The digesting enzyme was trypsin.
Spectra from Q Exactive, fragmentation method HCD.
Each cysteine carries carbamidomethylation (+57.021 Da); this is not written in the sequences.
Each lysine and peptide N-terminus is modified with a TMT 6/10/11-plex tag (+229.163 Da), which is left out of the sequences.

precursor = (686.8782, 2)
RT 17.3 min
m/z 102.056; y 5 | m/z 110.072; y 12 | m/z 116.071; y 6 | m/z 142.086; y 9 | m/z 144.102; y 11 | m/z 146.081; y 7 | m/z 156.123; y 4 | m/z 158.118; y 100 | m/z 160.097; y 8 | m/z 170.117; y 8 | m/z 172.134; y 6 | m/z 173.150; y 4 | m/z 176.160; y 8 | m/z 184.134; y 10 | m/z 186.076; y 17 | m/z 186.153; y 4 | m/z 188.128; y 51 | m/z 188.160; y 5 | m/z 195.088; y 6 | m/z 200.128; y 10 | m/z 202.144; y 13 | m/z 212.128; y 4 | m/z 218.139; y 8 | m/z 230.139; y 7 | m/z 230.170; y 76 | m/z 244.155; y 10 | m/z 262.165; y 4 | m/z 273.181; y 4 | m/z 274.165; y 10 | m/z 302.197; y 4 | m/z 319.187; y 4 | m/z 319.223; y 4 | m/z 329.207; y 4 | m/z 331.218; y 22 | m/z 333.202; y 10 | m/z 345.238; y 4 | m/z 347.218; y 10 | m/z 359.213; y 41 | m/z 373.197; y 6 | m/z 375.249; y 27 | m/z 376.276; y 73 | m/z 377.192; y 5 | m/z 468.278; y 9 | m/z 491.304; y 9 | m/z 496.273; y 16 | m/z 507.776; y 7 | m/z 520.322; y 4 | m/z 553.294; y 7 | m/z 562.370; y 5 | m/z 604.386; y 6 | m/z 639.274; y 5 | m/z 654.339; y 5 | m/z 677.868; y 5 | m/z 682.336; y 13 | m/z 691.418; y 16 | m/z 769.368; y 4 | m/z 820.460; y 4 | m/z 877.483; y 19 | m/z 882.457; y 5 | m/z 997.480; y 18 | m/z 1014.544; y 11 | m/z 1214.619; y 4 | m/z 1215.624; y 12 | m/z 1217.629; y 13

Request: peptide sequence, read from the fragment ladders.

The precursor has m/z 686.8782 and charge 2+, which gives a neutral mass of 1371.742 Da.

y series read C-terminus first; origin at water plus a proton (19.018):
y1 376.276: +357.258 = K(+229.16)
y2 491.304: +115.028 = D
y3 604.386: +113.082 = L/I
y4 691.418: +87.032 = S
y5 820.460: +129.042 = E
y6 877.483: +57.023 = G
y7 1014.544: +137.061 = H
Remaining mass between the last y ion and MH+: 358.21 = E with the terminal +229.16

Reading from the N-terminal end, the b series starts at a proton (1.007):
b1 359.213: +358.206 = E with the terminal +229.16
b2 496.273: +137.060 = H
b3 553.294: +57.021 = G
b4 682.336: +129.042 = E
b5 769.368: +87.032 = S
b6 882.457: +113.089 = L/I
b7 997.480: +115.023 = D
End of the b ladder to MH+ - H2O: 357.26 = K(+229.16)

The peptide in the match is EHGESLDK, at 1371.740 Da by calculation. Caveat: nothing in these steps tells L from I.

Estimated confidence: 99%
Peaks accounted for: [(102.056, "imm. E"), (110.072, "imm. H"), (230.170, "intact tag"), (331.218, "a(1)+"), (359.213, "b(1)+"), (376.276, "y(1)+"), (468.278, "a(2)+"), (491.304, "y(2)+"), (496.273, "b(2)+"), (507.776, "y(7)++"), (553.294, "b(3)+"), (604.386, "y(3)+"), (654.339, "a(4)+"), (677.868, "p-H2O++"), (682.336, "b(4)+"), (691.418, "y(4)+"), (769.368, "b(5)+"), (820.460, "y(5)+"), (877.483, "y(6)+"), (882.457, "b(6)+"), (997.480, "b(7)+"), (1014.544, "y(7)+")]